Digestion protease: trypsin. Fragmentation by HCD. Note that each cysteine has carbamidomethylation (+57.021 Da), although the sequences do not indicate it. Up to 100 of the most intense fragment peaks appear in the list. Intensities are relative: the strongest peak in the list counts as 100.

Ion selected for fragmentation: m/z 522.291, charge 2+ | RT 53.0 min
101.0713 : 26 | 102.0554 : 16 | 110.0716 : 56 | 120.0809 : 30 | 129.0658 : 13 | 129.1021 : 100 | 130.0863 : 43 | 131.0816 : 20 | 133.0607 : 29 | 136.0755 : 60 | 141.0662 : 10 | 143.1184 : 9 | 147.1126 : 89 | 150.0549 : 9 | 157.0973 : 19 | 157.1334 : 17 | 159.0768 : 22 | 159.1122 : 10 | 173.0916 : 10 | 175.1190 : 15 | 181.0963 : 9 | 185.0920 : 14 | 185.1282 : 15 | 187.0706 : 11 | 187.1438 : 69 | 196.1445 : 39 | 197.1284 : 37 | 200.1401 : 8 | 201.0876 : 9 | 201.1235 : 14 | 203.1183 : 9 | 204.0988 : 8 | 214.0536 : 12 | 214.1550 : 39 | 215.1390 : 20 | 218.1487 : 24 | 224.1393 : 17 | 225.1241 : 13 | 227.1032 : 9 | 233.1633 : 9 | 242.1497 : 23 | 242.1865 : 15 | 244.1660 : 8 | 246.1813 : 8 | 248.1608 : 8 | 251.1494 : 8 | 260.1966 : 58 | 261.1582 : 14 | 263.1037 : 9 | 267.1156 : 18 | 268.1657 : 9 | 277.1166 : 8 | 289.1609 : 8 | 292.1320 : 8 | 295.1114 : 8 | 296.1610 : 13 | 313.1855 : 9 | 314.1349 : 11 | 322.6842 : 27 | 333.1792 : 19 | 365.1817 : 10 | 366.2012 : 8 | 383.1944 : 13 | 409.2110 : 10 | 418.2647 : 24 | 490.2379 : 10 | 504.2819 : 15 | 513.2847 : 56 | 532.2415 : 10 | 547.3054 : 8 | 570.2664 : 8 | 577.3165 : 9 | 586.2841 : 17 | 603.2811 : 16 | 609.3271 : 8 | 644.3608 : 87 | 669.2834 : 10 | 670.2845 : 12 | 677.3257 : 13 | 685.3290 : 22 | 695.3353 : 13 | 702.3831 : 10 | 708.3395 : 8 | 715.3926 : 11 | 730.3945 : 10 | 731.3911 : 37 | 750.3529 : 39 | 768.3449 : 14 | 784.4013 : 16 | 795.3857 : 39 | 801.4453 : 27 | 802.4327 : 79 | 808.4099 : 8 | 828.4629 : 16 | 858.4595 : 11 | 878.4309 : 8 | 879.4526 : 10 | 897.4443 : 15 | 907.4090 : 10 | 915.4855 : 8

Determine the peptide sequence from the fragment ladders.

Precursor at m/z 522.291 and 2+, hence neutral mass 1042.567 Da.

The y ladder begins at 19.018 (water plus a proton) and is read from the C-terminus:
y1 147.1126: +128.0948 = K
y2 218.1487: +71.0361 = A
y4 418.2647: +200.1160 = a gap that could be L/I + S, or T + V
y5 547.3054: +129.0407 = E
y6 644.3608: +97.0554 = P
y7 731.3911: +87.0303 = S
y8 802.4327: +71.0416 = A
Last y -> MH+ (whole peptide): 241.14 = a gap that could be L/I + Q

b-ion series, N-terminus onward, starting at 1.007 (a proton):
b2 242.1497: +241.1424 = a gap that could be L/I + Q
b3 313.1855: +71.0358 = A

Reading, N- to C-terminus: [241.1424 Da]ASPE[200.1160 Da]AK (unresolved stretches are given as masses).

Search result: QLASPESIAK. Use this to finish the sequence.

241.1424 Da is QL, whose residues add up to 241.143.
200.1160 Da is SI, whose residues add up to 200.116.
The whole peptide comes to 1042.566 Da, against 1042.567 measured.

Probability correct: 99%
Identified fragments: 147.1126 -> y1; 218.1487 -> y2; 418.2647 -> y4; 547.3054 -> y5; 644.3608 -> y6; 322.6842 -> y6(2+); 731.3911 -> y7; 366.2012 -> y7(2+); 802.4327 -> y8; 242.1497 -> b2; 313.1855 -> b3; 129.1021 -> y1-18; 130.0863 -> y1-17; 200.1401 -> y2-18; 201.1235 -> y2-17; 224.1393 -> b2-18; 225.1241 -> b2-17; 296.1610 -> b3-17; 383.1944 -> b4-17; 695.3353 -> b7-18; 808.4099 -> b8-18; 879.4526 -> b9-18; 101.0713 -> a1; 214.1550 -> a2; 513.2847 -> parent-18(2+); 314.1349 -> int(SPE); 102.0554 -> immonium E